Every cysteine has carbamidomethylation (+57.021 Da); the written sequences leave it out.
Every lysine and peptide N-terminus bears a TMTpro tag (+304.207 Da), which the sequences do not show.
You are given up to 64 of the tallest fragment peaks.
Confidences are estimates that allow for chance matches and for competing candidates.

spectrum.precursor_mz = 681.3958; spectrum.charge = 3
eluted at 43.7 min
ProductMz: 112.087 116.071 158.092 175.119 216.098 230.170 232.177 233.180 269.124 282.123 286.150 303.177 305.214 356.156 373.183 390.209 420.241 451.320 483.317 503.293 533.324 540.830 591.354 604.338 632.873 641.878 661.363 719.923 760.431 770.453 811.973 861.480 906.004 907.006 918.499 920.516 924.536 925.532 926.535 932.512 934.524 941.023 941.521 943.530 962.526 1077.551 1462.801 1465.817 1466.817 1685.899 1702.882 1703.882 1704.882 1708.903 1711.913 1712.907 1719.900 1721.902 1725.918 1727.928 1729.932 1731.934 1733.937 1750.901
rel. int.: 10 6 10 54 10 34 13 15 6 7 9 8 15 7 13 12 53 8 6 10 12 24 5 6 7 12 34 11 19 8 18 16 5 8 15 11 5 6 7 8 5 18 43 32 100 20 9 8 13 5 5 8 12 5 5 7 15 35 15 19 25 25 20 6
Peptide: DIKDTTVGTLSQR - 99%
PTMs: only the fixed ones
Monoisotopic mass: 2041.1665 Da
Bond coverage: 12 of 12
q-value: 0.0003
Protein: 26S proteasome non-ATPase regulatory subunit 7 (PSMD7, P51665)
Location: 178-190
Protein's organism: Homo sapiens
Measured neutral mass: 2041.166 Da
Order not fixed by the main ion series: none
Ion assignments:
175.119 y1
303.177 y2
390.209 y3
503.293 y4
604.338 y5
661.363 y6
760.431 y7
861.480 y8
962.526 y9
1077.551 y10
811.973 y12^2
420.241 b1
533.324 b2
483.317 b3^2
540.830 b4^2
591.354 b5^2
641.878 b6^2
719.923 b8^2
770.453 b9^2
158.092 y1-NH3
286.150 y2-NH3
373.183 y3-NH3
632.873 b6-H2O^2
925.532 b12-H2O^2
216.098 internal SQ
112.087 R-NH3 immonium
305.214 cleaved tag

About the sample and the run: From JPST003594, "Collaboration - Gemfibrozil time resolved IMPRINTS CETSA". The sample was obtained from Homo sapiens. Recorded for this sample: strain: PC3; fraction: 12. Peptides were produced with trypsin as the protease. Fragmentation by HCD; spectra measured on Q Exactive.